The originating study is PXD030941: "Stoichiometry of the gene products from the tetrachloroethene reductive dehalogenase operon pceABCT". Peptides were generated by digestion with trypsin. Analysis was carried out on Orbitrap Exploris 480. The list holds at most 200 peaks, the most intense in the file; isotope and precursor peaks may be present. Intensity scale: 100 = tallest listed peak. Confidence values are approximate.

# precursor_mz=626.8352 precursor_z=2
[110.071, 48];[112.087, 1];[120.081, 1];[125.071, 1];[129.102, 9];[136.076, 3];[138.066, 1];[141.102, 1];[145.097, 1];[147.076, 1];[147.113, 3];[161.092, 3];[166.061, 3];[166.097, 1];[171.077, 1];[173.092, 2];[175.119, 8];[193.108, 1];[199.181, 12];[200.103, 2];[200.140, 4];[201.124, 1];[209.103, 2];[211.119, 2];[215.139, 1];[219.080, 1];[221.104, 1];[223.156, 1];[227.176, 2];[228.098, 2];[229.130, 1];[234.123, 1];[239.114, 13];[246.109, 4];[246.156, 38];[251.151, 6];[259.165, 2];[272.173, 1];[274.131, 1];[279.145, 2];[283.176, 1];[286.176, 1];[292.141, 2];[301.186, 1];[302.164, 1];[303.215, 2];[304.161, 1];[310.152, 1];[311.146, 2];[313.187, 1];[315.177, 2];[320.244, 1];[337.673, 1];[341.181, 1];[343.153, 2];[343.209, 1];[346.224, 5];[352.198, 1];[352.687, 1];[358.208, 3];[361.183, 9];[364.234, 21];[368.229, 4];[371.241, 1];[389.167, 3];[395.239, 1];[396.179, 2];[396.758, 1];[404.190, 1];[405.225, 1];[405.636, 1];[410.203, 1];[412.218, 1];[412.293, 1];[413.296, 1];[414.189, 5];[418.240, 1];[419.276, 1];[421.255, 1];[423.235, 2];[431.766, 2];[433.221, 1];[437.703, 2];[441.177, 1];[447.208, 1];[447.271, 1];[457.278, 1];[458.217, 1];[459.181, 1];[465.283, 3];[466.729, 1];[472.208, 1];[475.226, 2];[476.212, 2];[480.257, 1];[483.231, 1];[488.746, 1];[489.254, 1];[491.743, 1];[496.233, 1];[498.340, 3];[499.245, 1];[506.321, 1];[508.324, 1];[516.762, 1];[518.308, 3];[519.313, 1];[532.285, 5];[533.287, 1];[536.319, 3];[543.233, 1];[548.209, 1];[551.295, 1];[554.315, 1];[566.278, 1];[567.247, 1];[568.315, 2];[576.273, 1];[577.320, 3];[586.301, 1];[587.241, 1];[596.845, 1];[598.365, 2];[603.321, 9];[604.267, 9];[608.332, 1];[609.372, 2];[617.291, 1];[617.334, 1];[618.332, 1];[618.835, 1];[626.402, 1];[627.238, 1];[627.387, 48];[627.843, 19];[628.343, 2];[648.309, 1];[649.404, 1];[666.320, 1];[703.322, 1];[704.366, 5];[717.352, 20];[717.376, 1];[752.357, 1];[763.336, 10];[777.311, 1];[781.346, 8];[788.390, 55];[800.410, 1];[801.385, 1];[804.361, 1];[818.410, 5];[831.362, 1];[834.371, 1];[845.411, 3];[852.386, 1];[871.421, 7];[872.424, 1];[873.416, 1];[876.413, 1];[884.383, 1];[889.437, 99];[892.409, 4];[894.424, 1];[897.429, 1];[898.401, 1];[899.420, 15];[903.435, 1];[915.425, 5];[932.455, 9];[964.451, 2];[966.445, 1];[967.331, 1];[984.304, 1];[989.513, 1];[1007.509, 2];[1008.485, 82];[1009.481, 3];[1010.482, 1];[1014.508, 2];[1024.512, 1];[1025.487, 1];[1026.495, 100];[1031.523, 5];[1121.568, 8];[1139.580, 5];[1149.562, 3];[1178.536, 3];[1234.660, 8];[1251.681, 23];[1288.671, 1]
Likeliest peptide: IIHTALQDDAR, confident
PTMs: none
Precursor mass error: -1.0 ppm
Matched intensity: 62%
Backbone bonds with an ion: 10 of 10
Measured neutral mass: 1251.656 Da
Fragment annotation:
y1: 175.12
y2: 246.16
y3: 361.18
y4: 476.21
y5: 604.27
y6: 717.35
y7: 788.39
y8: 889.44
y9: 1026.50
y10: 1139.58
b2: 227.18
b3: 364.23
b4: 465.28
b5: 536.32
b6: 649.40
b9: 1007.51
y2-NH3: 229.13
y4-NH3: 459.18
y5-NH3: 587.24
y8-H2O: 871.42
y9-H2O: 1008.49
y10-H2O: 1121.57
b3-H2O: 346.22
b4-H2O: 447.27
b5-H2O: 518.31
b9-H2O: 989.51
a2: 199.18
a5: 508.32
internal-TA-CO: 145.10
internal-TA: 173.09
internal-HT-CO: 211.12
internal-HT-H2O: 221.10
internal-IH-CO: 223.16
internal-HT: 239.11
internal-IH: 251.15
internal-TAL: 286.18
internal-HTA-H2O: 292.14
internal-HTA: 310.15
internal-ALQ: 313.19
internal-IHT: 352.20
internal-IHTA: 423.24
Imm-H: 110.07
Imm-R-NH3: 112.09
b5-H2O iso1: 519.31
y8-H2O iso1: 872.42
y9-H2O iso1: 1009.48
y9-H2O iso2: 1010.48